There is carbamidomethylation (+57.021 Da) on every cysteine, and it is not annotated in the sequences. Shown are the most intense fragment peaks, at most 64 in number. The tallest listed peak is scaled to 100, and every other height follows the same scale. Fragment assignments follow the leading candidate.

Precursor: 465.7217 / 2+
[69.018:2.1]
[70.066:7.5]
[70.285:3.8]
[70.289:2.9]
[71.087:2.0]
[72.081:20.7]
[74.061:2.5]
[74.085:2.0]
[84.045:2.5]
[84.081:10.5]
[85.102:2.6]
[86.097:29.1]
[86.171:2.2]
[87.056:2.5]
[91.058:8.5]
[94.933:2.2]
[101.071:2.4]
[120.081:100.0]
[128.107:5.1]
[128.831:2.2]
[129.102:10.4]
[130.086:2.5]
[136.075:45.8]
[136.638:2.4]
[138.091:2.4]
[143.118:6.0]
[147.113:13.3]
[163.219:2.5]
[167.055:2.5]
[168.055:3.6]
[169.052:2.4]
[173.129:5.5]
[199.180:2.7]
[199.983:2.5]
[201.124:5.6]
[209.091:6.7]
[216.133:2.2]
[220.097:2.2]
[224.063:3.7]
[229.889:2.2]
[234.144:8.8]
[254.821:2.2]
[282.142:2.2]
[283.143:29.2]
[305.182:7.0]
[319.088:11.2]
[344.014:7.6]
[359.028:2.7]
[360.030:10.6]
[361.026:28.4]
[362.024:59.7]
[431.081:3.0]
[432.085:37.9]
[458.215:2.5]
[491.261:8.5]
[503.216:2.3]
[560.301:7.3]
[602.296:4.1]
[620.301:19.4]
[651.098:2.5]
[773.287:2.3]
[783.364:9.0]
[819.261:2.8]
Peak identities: 147.113 = y1 +K, 234.144 = y2 +S, 305.182 = y3 +A, 491.261 = y4 +W, 620.301 = y5 +E, 783.364 = y6 +Y, 129.102 = y1-H2O, 130.086 = y1-NH3, 216.133 = y2-H2O, 602.296 = y5-H2O, 283.143 = a2, 84.045 = immonium E-H2O, 84.081 = immonium K-NH3, 120.081 = immonium F, 136.075 = immonium Y
Proposed peptides:
1. FYEWASK, probability 99%
Formula: C46H59N9O12
Monoisotopic mass: 929.4283 Da
Cleavages seen: 6 of 6
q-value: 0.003

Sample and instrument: Biological source: Flavobacterium johnsoniae. Conditions of this sample: strain: CJ1827 (streptomycin-resistant derivative of ATCC 17061); material: cell lysate; medium: Casitone Yeast Extract (CYE); extract: anti-GFP co-immunoprecipitation after DSSO cross-linking. Protein digestion was performed with trypsin. The instrument was Q Exactive Plus. Multiply charged fragments may be listed at their singly charged m/z, since the data were charge-deconvoluted.